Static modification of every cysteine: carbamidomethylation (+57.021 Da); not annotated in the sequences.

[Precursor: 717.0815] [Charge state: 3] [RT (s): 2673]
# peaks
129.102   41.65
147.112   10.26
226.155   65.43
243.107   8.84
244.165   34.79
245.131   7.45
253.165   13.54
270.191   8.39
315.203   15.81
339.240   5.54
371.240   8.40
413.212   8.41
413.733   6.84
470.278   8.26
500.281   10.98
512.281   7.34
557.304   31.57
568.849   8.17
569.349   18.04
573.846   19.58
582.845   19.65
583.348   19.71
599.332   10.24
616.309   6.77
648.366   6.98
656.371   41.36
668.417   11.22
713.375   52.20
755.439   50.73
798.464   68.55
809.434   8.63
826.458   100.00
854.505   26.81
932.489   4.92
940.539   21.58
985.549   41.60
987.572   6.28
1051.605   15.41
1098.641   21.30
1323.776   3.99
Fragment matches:
- y1 +K, 147.11
- y2 +P, 244.17
- y3 +A, 315.20
- y5 +GQ, 500.28
- y6 +G, 557.30
- y7 +V, 656.37
- y8 +V, 755.44
- y9 +V, 854.51
- y10 +M, 985.55
- y11 +L, 1098.64
- y13 +PK, 1323.78
- b2 +LR, 270.19
- b3 +T, 371.24
- b5 +PM, 599.33
- b6 +N, 713.38
- b7 +L, 826.46
- b7^2+, 413.73
- b9 +PK, 1051.61
- b10^2+ +L, 582.85
- b11^2+ +M, 648.37
- y1-H2O, 129.10
- y2-H2O, 226.16
- b2-NH3, 253.17
- b7-NH3, 809.43
- b10-H2O^2+, 573.85
- a7, 798.46
- int. GGQ, 243.11
- int. LM, 245.13
- int. LPK, 339.24
- int. PKLM, 470.28
- int. PKLMV, 569.35
- int. PKLMVV, 668.42
- b10^2+ isotope, 583.35
Candidate: LRTPMNLPKLMVVVGGQAPK
Assignment confidence: 99%
Other contenders: none
Modifications: none
Theoretical neutral mass: 2148.2275 Da
Error: -2.3 ppm
Share of listed intensity explained: 93%
Source protein: Kelch-like protein 2 (KLHL2, O95198)
Species: Homo sapiens
Order not shown by the fragments: L1-R2, P4-M5, P8-K9, G16-Q17

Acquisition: Sample species: Homo sapiens. Digested with trypsin. Fragmentation type: HCD.